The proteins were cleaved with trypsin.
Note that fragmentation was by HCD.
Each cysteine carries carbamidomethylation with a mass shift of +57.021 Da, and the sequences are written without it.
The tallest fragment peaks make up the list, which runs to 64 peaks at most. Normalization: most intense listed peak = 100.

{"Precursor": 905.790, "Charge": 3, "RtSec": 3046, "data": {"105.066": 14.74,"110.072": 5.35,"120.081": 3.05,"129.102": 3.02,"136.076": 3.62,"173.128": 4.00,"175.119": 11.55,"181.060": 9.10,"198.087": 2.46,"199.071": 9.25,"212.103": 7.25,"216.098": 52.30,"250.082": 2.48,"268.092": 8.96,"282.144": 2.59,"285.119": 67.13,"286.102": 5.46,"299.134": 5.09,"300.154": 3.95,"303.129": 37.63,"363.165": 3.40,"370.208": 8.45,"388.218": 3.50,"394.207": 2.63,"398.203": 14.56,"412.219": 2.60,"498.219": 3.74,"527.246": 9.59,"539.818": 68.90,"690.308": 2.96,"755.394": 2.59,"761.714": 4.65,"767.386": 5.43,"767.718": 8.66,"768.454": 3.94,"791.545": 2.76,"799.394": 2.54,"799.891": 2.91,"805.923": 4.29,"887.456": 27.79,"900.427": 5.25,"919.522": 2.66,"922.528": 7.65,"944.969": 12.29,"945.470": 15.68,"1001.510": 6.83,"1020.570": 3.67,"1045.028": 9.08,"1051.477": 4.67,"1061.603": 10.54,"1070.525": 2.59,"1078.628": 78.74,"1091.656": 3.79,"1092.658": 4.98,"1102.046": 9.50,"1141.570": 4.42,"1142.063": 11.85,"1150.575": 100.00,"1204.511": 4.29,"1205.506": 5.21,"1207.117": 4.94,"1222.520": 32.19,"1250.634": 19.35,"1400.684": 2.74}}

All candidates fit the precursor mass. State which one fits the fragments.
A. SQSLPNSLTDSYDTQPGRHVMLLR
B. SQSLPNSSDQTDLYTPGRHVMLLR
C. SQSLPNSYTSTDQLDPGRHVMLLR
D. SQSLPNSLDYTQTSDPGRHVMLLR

D, peptide SQSLPNSLDYTQTSDPGRHVMLLR. Matching b and y ions: 13 for A, 12 for B, 12 for C and 16 for D.

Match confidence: confident, 99%
Explained peaks: 110.072 = imm H | 136.076 = imm Y | 175.119 = y1 | 198.087 = b2-H2O | 199.071 = b2-NH3 | 212.103 = PN internal | 216.098 = b2 | 285.119 = b3-H2O | 286.102 = b3-NH3 | 299.134 = PNS internal | 303.129 = b3 | 398.203 = b4-H2O | 412.219 = SLPN internal | 527.246 = PNSLD internal | 539.818 = y9++ | 690.308 = PNSLDY internal | 755.394 = y13++ | 768.454 = y6 | 805.923 = y14++ | 887.456 = y15++ | 944.969 = y16++ | 945.470 = y16++ isotope | 1001.510 = y17++ | 1045.028 = y18++ | 1061.603 = y9-NH3 | 1078.628 = y9 | 1102.046 = y19++ | 1141.570 = y20-H2O++ | 1142.063 = y20-NH3++ | 1150.575 = y20++ | 1207.117 = y21++ | 1250.634 = y22++